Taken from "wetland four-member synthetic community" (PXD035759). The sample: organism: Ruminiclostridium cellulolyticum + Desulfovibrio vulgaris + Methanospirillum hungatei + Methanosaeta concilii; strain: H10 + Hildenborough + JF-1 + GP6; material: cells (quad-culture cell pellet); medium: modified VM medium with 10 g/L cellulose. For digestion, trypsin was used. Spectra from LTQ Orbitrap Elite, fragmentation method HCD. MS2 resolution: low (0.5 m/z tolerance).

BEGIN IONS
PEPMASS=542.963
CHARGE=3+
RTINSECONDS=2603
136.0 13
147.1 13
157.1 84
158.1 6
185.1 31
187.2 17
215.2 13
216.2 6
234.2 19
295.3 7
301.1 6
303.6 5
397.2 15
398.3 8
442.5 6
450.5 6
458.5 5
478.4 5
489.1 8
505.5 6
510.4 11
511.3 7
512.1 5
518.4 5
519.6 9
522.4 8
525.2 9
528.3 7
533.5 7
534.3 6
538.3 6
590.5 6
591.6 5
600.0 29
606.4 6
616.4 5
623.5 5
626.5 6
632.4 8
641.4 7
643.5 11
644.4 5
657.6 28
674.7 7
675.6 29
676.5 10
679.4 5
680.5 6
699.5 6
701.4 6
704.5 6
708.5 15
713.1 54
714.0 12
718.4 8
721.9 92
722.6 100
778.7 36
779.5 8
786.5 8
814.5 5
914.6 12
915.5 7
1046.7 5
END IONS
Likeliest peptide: ALEDNGIKYLLYSK, 0.99
Formula: C75H119N17O23
Share of listed intensity explained: 54%
Cleavages seen: 11 of 13
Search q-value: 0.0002
Species: Ruminiclostridium cellulolyticum
Measured neutral mass: 1625.867 Da
Identified fragments:
721.9	y12++
157.1	a2+
713.1	b7+ or y12-H2O++
778.7	y13++
185.1	b2+
600.0	y10++
657.6	y11++
234.2	y2+
397.2	y3+
136.0	imm Y
215.2	b4++
147.1	y1+
914.6	y7+
510.4	y4+
519.6	y13+++
525.2	b5-H2O+
786.5	y6+
915.5	y7+ 13C
606.4	y5-NH3+
623.5	y5+